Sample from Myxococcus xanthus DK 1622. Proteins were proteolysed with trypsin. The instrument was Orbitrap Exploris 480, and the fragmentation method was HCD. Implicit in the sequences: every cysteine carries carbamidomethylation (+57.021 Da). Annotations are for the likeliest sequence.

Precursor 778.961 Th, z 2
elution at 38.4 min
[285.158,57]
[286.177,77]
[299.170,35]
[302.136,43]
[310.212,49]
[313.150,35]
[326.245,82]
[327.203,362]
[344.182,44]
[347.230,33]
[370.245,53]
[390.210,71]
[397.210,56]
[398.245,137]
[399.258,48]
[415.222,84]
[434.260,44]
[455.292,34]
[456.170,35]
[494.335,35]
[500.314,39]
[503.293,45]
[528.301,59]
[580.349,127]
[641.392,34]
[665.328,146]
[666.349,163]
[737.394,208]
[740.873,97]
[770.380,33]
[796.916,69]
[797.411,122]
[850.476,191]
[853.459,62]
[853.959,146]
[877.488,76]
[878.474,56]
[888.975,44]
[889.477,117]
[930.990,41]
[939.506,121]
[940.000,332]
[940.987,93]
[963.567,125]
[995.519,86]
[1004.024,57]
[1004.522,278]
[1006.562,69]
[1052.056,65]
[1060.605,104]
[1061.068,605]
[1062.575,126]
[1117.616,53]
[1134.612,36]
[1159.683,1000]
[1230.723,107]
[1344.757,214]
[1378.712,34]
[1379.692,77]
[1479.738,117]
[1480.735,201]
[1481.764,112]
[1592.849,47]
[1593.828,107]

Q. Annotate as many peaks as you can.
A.
390.210 y3+
503.293 y4+
666.349 y5+
737.394 y6+
850.476 y7+
963.567 y8+
1159.683 y10+
580.349 y10++
1230.723 y11+
1344.757 y12+
327.203 b3+
398.245 b4+
370.245 a4+
285.158 VNA internal
310.212 PVL internal
494.335 PVLLA internal

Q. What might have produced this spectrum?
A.
1. IVNAPVLLAYLSQR: 0.99
Another precursor seems to contribute: VILETALLTDEEKVIACSLSK, charge 3, m/z 778.09; its peaks: b3+ 326.245, y3+ 347.230, y4+ 434.260, y6+ 665.328, y8+ 877.488, y13+ 1479.738